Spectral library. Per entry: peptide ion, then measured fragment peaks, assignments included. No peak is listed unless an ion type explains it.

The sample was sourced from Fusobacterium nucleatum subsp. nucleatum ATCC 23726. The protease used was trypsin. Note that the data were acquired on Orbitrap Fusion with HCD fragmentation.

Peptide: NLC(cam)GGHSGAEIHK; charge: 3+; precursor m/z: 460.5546
129.102	63	y1-H2O
130.086	22	y1-NH3
133.043	13	Imm-C(cam)
147.113	55	y1
200.140	100	a2
211.109	8	b2-NH3
228.135	12	b2
252.110	9	int. GGH
266.162	21	y2-H2O
275.083	8	int. C(cam)GG
284.173	41	y2
397.258	10	y3
430.721	7	y8-H2O^2
439.726	9	y8^2
496.750	15	y10^2
567.761	12	y11-H2O^2
568.259	20	y11-NH3^2
576.768	28	y11^2
654.358	20	y6
741.392	32	y7
How sure: very strong, 99%

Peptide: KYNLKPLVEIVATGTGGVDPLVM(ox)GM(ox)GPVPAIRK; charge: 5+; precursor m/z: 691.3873
183.149	14	int. PL-CO
211.144	21	int. PL
292.699	15	y5^2
303.214	8	y2
310.214	13	int. PLV
326.174	18	int. DPL
329.148	9	int. GGVD
425.243	7	int. VDPL
439.260	11	int. PLVE
499.951	10	y14^3
519.294	17	b4
521.303	8	y10^2
543.322	13	b9^2
562.821	10	y11-CH4SO^2
584.390	100	y5
594.821	13	y11^2
599.866	25	b10^2
612.348	11	y12-CH4SO^2
644.353	16	y12^2
647.386	21	b5
649.397	18	b11^2
684.918	14	b12^2
717.423	52	y14-CH4SO^2
749.421	85	y14^2
774.938	19	y15-CH4SO^2
780.510	17	y7
806.935	26	y15^2
807.437	31	y15^2 iso1
837.534	28	y8
862.495	10	b17-H2O^2
871.497	8	b17^2
871.999	10	b17^2 iso1
884.977	7	y17^2
913.495	15	y18^2
969.538	8	b19-H2O^2
977.589	13	y10-CH4SO
1041.592	17	y10
1085.629	8	b9
1124.632	18	b22-NH3^2
1188.628	13	y11
1198.712	7	b10
1297.795	9	b11
How sure: very strong, 99%

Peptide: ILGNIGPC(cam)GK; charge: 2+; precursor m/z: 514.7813
129.102	25	y1-H2O
130.086	12	y1-NH3
133.043	4	Imm-C(cam)
147.112	17	y1
155.081	3	int. GP
171.113	5	int. LG
172.072	5	int. GN
199.180	100	a2
200.139	9	int. NI-CO
204.134	10	y2
227.176	29	b2
228.133	3	int. NI
258.091	7	int. PC(cam)
284.198	5	b3
285.156	16	int. LGN
315.113	13	int. GPC(cam)
364.164	6	y3
370.243	6	a4
372.135	5	int. GPC(cam)G
398.241	7	b4
461.218	49	y4
518.240	89	y5
631.324	27	y6
728.343	5	y7-NH3
745.367	12	y7
785.364	13	y8-NH3
802.386	98	y8
915.469	27	y9
How sure: very strong, 99%

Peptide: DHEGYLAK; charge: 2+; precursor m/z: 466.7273
110.071	23	Imm-H
129.102	61	y1-H2O
130.086	46	y1-NH3
136.076	17	Imm-Y
147.112	60	y1
187.070	4	int. EG
200.139	10	y2-H2O
218.150	46	y2
221.094	4	int. GY
225.098	24	a2
235.083	11	b2-H2O
253.093	100	b2
267.111	5	int. HE
331.233	12	y3
334.179	8	int. GYL
350.136	18	int. EGY
364.127	9	b3-H2O
382.138	25	b3
409.215	18	y7^2
421.150	9	b4-H2O
439.160	28	b4
457.724	6	precursor-H2O^2
551.323	17	y5
574.229	29	a5
584.214	13	b5-H2O
602.225	52	b5
662.358	7	y6-H2O
680.362	26	y6
715.309	22	b6
How sure: very strong, 99%

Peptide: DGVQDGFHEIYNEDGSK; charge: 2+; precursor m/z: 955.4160
173.056	10	b2
216.135	14	y2-H2O
234.145	32	y2
244.092	16	int. QD
244.133	15	a3
267.111	21	int. HE
272.125	34	b3
291.167	100	y3
400.181	11	b4
406.197	51	y4
471.204	20	int. GFHE
517.233	17	y5-H2O
535.243	32	y5
596.270	20	y10^2
632.253	11	y6-NH3
649.278	45	y6
698.306	20	y12^2
755.834	11	y13^2
794.335	13	y7-H2O
810.347	15	b14^2
811.345	31	y14-NH3^2
812.347	85	y7
828.362	19	a8
856.363	31	b8
925.429	52	y8
967.388	10	b9-H2O
968.385	13	b9-NH3
985.406	56	b9
1054.470	56	y9
1098.490	29	b10
1191.526	56	y10
1261.553	14	b11
1395.625	25	y12
1510.643	17	y13
1511.652	19	y13 iso1
How sure: very strong, 99%